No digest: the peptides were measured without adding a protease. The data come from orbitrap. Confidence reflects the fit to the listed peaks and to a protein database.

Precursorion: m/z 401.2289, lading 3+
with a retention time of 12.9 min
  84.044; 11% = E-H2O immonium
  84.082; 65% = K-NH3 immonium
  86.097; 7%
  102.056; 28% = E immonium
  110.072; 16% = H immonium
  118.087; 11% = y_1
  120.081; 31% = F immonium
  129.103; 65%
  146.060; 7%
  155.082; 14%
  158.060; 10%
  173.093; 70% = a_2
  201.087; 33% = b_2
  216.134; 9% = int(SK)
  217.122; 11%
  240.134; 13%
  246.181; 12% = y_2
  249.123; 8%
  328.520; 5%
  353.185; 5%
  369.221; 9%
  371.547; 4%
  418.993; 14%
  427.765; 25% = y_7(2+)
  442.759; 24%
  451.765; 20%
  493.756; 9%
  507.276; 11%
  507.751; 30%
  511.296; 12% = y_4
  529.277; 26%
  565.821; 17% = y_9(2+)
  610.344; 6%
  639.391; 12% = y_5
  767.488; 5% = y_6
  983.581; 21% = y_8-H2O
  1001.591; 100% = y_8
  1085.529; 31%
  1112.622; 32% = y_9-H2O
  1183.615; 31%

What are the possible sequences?
AEFSKKHQKV, very high

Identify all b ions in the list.
b2.

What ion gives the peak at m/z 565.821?
It is y_9(2+) at m/z 565.821: the last 9 residues (EFSKKHQKV), charge 2+.

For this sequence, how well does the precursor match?
We calculate m/z 401.2278, so the error is +2.8 ppm.